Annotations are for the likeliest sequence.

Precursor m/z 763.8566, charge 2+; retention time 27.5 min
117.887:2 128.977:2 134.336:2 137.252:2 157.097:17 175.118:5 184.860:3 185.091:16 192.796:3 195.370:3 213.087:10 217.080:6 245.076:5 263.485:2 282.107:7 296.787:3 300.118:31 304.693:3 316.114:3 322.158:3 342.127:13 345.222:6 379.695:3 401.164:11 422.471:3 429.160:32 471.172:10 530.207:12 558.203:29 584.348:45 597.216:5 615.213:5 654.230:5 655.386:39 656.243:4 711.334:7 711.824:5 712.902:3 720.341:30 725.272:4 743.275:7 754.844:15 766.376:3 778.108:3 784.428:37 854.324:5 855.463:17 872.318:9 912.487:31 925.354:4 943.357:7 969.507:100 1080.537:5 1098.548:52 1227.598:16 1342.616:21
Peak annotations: 175.12 -> y1+, 345.22 -> y3+, 584.35 -> y6+, 655.39 -> y7+, 784.43 -> y8+, 855.46 -> y9+, 912.49 -> y10+, 969.51 -> y11+, 1098.55 -> y12+, 1227.60 -> y13+, 1342.62 -> y14+, 720.34 -> y15++, 185.09 -> b2+, 300.12 -> b3+, 429.16 -> b4+, 558.20 -> b5+, 743.28 -> b8+, 872.32 -> b9+, 943.36 -> b10+, 1080.54 -> y12-H2O+, 711.33 -> y15-H2O++, 711.82 -> y15-NH3++, 282.11 -> b3-H2O+, 597.22 -> b6-H2O+, 654.23 -> b7-H2O+, 725.27 -> b8-H2O+, 925.35 -> b10-H2O+, 157.10 -> a2+, 401.16 -> a4+, 530.21 -> a5+, 754.84 -> prec-H2O++, 213.09 -> int PD, 217.08 -> int DE-CO, 245.08 -> int DE, 316.11 -> int EEG, 342.13 -> int PDE, 471.17 -> int PDEE
Candidate: SPDEEGGAEAPAAGIR (confidence 99%)
Modified residues: none
Calculated monoisotopic mass: 1525.7009 Da
Precursor mass error: -1.5 ppm
Bonds covered: 12 of 15
Organism: Homo sapiens
Observed mass: 1525.699 Da

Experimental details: The sample was taken from Homo sapiens. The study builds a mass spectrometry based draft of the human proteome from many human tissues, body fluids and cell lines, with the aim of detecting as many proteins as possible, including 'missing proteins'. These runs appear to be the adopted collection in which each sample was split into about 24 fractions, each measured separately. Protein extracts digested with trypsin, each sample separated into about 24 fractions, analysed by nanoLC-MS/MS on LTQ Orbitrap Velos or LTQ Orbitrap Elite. Precursors were fragmented using HCD.